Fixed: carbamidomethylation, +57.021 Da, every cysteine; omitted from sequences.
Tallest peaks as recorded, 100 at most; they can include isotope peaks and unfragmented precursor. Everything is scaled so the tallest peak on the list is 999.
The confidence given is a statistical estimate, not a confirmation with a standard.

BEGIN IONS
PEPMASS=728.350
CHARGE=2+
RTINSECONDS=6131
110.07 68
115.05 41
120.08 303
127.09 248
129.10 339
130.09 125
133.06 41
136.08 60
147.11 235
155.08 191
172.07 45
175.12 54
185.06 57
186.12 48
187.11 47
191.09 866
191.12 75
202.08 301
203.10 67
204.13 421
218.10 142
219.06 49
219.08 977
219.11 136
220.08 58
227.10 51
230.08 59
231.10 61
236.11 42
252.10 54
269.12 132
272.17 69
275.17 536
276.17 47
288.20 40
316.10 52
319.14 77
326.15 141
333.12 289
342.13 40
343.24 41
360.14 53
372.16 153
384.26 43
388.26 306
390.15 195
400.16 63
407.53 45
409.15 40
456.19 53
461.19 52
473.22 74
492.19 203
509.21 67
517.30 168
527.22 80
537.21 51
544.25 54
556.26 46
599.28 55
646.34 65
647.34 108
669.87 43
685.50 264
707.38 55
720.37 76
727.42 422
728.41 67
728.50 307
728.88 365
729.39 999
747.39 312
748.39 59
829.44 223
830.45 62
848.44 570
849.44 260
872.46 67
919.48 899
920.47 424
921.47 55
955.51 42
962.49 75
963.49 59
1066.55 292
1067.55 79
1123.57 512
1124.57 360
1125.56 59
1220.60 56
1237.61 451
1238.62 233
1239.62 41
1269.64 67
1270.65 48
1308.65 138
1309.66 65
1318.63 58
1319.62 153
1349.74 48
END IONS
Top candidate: M[Oxidation]ANGFATTEELAGK
ID confidence: 90%
Other possibilities: nothing close
Formula: C61H98N16O23S
Bond coverage: 13 of 13
Protein: Histone-lysine N-methyltransferase 2C (KMT2C, Q8NEZ4)
Position in protein: 3916-3929
Species: Homo sapiens
Order not shown by the fragments: none
Annotation:
mz,ion
219.08,b2
919.48,y9
191.09,a2
848.44,y8
275.17,y3
1123.57,y11
1237.61,y12
920.47,y9 M+1
204.13,y2
1124.57,y11 M+1
129.10,y1-H2O
747.39,y7
388.26,y4
120.08,Imm-F
1066.55,y10
333.12,b3
849.44,y8 M+1
147.11,y1
1238.62,y12 M+1
390.15,b4
155.08,b2-CH4SO
517.30,y5
326.15,b4-CH4SO
1308.65,y13
219.11,internal FA
269.12,b3-CH4SO
130.09,y1-NH3
1067.55,y10 M+1
319.14,internal NGF
191.12,internal FA-CO
473.22,b5-CH4SO
203.10,internal TT
646.34,y6
1309.66,y13 M+1
231.10,internal TE
1125.56,y11 M+2
220.08,b2 M+1
921.47,y9 M+2
544.25,b6-CH4SO
360.14,internal TEE
316.10,b3-NH3
461.19,internal TTEE
537.21,b5
186.12,y2-H2O
187.11,y2-NH3
276.17,y3 M+1
172.07,internal NG
1239.62,y12 M+2
342.13,internal TEE-H2O

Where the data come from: Sample from Homo sapiens. Sample conditions: strain: HEK293T; material: cells; method: Q Exactive, data-dependent MS/MS. Peptides were generated by digestion with trypsin. MS2 fragmentation method: HCD.